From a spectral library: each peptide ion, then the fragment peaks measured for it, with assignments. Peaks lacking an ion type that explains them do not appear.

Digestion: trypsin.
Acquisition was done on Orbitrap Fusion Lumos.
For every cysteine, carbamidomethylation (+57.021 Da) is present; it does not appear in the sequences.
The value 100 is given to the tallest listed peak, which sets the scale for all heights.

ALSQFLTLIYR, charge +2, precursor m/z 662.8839
101.071: 3 imm(Q),
120.081: 9 imm(F),
157.133: 46 a2,
175.119: 18 y1,
185.128: 24 b2,
198.087: 3 int SQ-H2O,
216.097: 28 int SQ,
233.165: 2 int FL-CO,
254.150: 3 b3-H2O,
261.159: 3 int FL,
272.157: 4 b3,
321.155: 4 y2-NH3,
328.220: 3 int LTL,
338.182: 14 y2,
363.165: 9 int SQF,
382.209: 5 b4-H2O,
451.265: 14 y3,
564.351: 20 y4,
665.397: 62 y5,
778.482: 69 y6,
925.549: 100 y7,
1035.596: 12 y8-H2O,
1036.584: 10 y8-NH3,
1053.608: 23 y8,
1123.613: 10 y9-NH3,
1140.639: 63 y9
How sure: 99%

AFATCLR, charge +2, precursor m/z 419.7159
120.081: 79 imm(F),
133.042: 3 imm(C(cam)),
158.092: 2 y1-NH3,
175.118: 18 y1,
191.117: 64 a2,
219.113: 19 b2,
271.176: 3 y2-NH3,
274.120: 4 int CL,
288.202: 3 y2,
315.111: 5 int ATC-H2O,
333.122: 3 int ATC,
431.202: 6 y3-NH3,
446.209: 3 int ATCL,
448.235: 11 y3,
549.279: 29 y4,
602.305: 14 y5-H2O,
620.317: 100 y5,
767.386: 5 y6
How sure: 99%

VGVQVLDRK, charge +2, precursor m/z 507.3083
101.071: 11 imm(Q),
129.102: 24 a2,
130.086: 5 y1-NH3,
147.112: 11 y1,
157.097: 19 b2,
200.139: 3 int VQ-CO,
228.134: 17 int VQ,
256.165: 11 b3,
285.154: 13 int GVQ,
303.214: 28 y2,
370.725: 14 y6-H2O(2+),
384.224: 21 b4,
418.241: 14 y3,
498.304: 4 parent-H2O(2+),
531.326: 63 y4,
630.393: 84 y5,
740.444: 7 y6-H2O,
741.424: 24 y6-NH3,
758.448: 100 y6,
857.520: 30 y7,
914.538: 38 y8,
1013.611: 92 parent
How sure: 99%

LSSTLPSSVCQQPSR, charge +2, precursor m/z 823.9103
175.118: 2 y1,
201.123: 4 b2,
270.144: 1 b3-H2O,
298.176: 2 int LPS,
302.168: 2 int STL,
359.204: 5 y3,
371.191: 12 b4-H2O,
389.202: 4 b4,
775.350: 6 y6,
874.414: 3 y7,
961.455: 4 y8,
1048.483: 8 y9,
1127.529: 2 y10-H2O,
1128.508: 3 y10-NH3,
1145.533: 100 y10
How sure: 99%